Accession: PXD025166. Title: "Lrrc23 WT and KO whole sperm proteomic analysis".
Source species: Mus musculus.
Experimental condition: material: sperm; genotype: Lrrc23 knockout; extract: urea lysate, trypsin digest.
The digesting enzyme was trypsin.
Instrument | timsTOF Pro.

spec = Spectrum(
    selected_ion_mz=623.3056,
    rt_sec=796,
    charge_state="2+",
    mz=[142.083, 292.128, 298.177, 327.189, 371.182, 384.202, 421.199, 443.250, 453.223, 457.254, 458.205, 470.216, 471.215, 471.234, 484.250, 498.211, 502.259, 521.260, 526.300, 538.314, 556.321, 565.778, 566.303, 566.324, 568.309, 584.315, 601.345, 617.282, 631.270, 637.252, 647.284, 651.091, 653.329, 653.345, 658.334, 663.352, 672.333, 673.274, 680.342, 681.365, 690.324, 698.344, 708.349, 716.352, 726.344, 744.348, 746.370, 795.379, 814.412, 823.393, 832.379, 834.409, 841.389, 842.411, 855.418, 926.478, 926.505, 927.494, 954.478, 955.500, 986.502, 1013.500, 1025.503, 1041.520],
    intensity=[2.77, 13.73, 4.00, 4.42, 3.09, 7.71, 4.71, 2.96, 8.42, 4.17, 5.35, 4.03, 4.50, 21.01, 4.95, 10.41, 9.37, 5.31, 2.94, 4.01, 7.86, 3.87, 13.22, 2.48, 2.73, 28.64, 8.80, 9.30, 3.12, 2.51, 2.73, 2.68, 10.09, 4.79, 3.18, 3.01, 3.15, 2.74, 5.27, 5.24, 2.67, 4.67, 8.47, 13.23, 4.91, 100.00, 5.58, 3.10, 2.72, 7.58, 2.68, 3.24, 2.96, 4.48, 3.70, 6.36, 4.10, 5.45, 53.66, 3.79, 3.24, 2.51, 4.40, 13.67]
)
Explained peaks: y2 +SW (292.128), y4 +PI (502.259), b3 +VFH (384.202), b4 +S (471.234), b5 +L (584.315), b6 +C[Carbamidomethyl] (744.348), b7 +P (841.389), b7++ (421.199), b8 +I (954.478), b9 +S (1041.520), b9++ (521.260), y4-H2O (484.250), b4-H2O (453.223), b5-H2O (566.303), b6-H2O (726.344), b7-H2O (823.393), a5 (556.321), a6 (716.352), internal PIS (298.177), internal SLC[Carbamidomethyl]P (458.205), internal HSLC[Carbamidomethyl] (498.211)
Candidate: VFHSLC[Carbamidomethyl]PISW
Estimated confidence: near certain, 99%
Mods: carbamidomethylation on C6; Monoisotopic mass: 1244.6012 Da; Precursor error: -3.7 ppm; Intensity explained: 65%; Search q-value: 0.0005; From protein: Cytochrome c oxidase subunit 6B2 (Cox6b2, Q80ZN9); Position in protein: 62-71; Species: Mus musculus; Specificity: one end was not made by the enzyme; Stretches of unproven order: V1-H3